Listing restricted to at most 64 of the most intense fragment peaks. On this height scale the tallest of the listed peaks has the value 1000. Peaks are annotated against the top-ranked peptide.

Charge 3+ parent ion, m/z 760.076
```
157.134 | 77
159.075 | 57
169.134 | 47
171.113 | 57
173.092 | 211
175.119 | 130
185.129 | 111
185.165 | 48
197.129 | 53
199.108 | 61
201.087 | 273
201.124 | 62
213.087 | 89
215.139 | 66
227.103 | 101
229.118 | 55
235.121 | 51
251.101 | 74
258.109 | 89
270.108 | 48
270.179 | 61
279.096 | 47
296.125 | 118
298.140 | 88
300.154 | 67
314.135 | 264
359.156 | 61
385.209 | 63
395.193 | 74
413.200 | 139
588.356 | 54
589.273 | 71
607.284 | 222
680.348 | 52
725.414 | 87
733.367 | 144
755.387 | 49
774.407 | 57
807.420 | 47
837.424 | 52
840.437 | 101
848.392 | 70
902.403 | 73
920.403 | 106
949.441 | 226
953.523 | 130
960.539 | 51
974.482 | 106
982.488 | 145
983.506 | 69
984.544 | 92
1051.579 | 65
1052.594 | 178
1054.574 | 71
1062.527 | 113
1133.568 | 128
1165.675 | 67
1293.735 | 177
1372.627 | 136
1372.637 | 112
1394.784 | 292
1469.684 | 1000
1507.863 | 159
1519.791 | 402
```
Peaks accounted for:
  588.356 y5
  725.414 y6
  840.437 y7
  953.523 y8
  1052.594 y9
  1165.675 y10
  1293.735 y12
  1394.784 y13
  1507.863 y14
  960.539 y18^2
  201.087 b2
  258.109 b3
  359.156 b4
  173.092 a2
  296.125 internal-TPD-H2O
  314.135 internal-TPD
Peptide matches:
  AEGTPDTVITGAIVLDHWGVVK (99%)
PTMs: none | Molecular formula: C103H164N26O32 | Calculated mass: 2277.2005 Da | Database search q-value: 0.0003 | Source protein: Urease subunit alpha (ureC, A0ABY3ZC36) | Species: Streptomyces rimosus | Stretches of unproven order: A1-E2, P5-V8, G11-A12, W18-K22

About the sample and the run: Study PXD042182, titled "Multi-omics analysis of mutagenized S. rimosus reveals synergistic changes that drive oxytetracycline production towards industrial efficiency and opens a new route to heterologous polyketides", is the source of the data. Material from Streptomyces rimosus subsp. rimosus was analysed. The sample: material: cells. Digestion protease: trypsin. The instrument was Q Exactive HF. The software merged each recognised isotope cluster into one peak at charge 1.